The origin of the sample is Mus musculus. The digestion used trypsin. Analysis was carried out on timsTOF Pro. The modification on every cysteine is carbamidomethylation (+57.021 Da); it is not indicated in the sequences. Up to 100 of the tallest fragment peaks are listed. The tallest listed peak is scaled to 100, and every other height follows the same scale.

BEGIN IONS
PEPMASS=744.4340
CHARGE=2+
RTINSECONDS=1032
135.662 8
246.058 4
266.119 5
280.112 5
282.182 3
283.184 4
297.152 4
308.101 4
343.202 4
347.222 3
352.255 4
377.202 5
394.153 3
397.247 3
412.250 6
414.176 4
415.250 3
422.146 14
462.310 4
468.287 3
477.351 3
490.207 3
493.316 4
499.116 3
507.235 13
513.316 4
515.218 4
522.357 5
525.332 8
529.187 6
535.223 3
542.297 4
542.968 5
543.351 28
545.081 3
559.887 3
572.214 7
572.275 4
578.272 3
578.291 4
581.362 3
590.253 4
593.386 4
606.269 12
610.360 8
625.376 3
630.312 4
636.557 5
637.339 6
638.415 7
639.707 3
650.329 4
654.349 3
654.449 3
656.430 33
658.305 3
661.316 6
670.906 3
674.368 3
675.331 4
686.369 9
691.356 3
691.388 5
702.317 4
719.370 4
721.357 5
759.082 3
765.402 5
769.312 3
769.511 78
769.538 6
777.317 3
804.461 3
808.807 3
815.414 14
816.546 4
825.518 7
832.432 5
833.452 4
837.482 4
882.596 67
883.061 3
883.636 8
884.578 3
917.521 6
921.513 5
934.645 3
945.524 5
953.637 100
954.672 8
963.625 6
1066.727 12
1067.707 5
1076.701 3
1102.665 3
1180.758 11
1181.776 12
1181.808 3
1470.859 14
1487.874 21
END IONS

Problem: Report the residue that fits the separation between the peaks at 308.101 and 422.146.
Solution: The residue mass of asparagine (N) is 114.043, which matches the gap of 114.045.

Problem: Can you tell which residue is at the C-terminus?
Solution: Lysine, symbol K.

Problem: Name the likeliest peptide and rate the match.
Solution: FCNLALLLPVVTK (almost certain)

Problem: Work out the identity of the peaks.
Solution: y3 +VTK = 347.222 | y5 +PV = 543.351 | y6 +L = 656.430 | y7 +L = 769.511 | y8 +L = 882.596 | y9 +A = 953.637 | y10 +L = 1066.727 | y11 +N = 1180.758 | y12++ +C = 670.906 | b2 +FC = 308.101 | b3 +N = 422.146 | b4 +L = 535.223 | b5 +A = 606.269 | b7 +LL = 832.432 | b8 +L = 945.524 | y5-H2O = 525.332 | y6-H2O = 638.415 | b6-NH3 = 702.317 | b7-NH3 = 815.414 | a2 = 280.112 | a3 = 394.153 | a4 = 507.235 | a5 = 578.272 | a8 = 917.521 | int NLAL = 412.250